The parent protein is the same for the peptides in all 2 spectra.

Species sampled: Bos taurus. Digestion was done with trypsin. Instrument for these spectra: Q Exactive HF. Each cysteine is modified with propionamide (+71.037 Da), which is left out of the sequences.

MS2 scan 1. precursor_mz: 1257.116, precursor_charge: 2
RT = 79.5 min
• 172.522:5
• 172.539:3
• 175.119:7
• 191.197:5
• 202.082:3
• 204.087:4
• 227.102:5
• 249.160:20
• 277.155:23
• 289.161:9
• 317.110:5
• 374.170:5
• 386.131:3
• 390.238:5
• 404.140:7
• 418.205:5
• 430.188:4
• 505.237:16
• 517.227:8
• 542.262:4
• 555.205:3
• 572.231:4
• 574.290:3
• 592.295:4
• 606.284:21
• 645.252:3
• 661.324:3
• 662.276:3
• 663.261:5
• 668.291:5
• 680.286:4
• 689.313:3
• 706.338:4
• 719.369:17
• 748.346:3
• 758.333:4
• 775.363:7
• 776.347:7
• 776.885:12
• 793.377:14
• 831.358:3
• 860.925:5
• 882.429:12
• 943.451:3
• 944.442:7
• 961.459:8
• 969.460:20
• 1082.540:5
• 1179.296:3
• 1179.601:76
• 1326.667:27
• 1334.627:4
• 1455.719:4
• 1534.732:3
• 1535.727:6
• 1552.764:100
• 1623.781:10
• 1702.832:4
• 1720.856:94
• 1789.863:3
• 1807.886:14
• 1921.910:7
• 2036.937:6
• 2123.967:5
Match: YILSDNSPAPEFPLSYLTSENR
Certainty: 0.99
Peaks accounted for:
175.119: y1
202.082: int NS
227.102: int PE
249.160: a2
277.155: b2
289.161: y2
317.110: int SDN
374.170: int PEF
390.238: b3
404.140: int SDNS
418.205: y3
505.237: y4
542.262: int PAPEF
574.290: b5-18
592.295: b5
606.284: y5
689.313: b6-17
706.338: b6
719.369: y6
775.363: b7-18
776.347: b7-17
776.885: y13^2
793.377: b7
860.925: y15^2
882.429: y7
943.451: b9-18
944.442: b9-17
961.459: b9
969.460: y8
1082.540: y9
1179.601: y10
1326.667: y11
1334.627: b12
1455.719: y12
1534.732: y13-18
1535.727: y13-17
1552.764: y13
1623.781: y14
1702.832: y15-18
1720.856: y15
1789.863: y16-18
1807.886: y16
1921.910: y17
2036.937: y18
2123.967: y19

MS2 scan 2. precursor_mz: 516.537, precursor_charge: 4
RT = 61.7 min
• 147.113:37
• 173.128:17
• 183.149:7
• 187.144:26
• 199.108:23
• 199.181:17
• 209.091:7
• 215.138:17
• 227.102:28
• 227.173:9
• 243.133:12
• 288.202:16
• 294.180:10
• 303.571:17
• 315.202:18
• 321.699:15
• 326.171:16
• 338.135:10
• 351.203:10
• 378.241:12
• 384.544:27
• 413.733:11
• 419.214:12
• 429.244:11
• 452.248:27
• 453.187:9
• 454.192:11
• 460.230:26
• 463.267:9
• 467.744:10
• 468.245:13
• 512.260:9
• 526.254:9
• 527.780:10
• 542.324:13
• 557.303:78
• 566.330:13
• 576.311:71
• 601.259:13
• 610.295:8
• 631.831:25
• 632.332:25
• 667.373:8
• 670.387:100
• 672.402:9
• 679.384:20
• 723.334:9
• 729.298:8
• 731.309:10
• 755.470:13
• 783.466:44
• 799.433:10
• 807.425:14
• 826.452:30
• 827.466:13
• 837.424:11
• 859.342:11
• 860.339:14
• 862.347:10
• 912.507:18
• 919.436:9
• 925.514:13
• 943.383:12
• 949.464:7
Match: TLRADLLEPEVFHLNPAK
Certainty: 0.99
Peaks accounted for:
147.113: y1
187.144: a2
199.108: int EP-28
199.181: int LL-28
209.091: int EP-18
215.138: b2
227.102: int EP
227.173: int LL
243.133: int LE
315.202: y3
326.171: int PEV
384.544: y10^3
413.733: y7^2
429.244: y4
463.267: y8^2
512.260: int FHLN
527.780: y9^2
542.324: y5
557.303: b5
576.311: y10^2
610.295: int PEVFH
631.831: y11-18^2
632.332: y11-17^2
670.387: b6
679.384: y6
755.470: a7
783.466: b7
826.452: y7
912.507: b8
925.514: y8

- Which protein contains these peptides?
  Carnitine O-palmitoyltransferase 2, mitochondrial (CPT2, Q2KJB7).

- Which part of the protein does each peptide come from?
  TLRADLLEPEVFHLNPAK (165-182), YILSDNSPAPEFPLSYLTSENR (275-296).

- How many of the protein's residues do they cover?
  The peptides cover 40 of the 658 residues, i.e. 6%.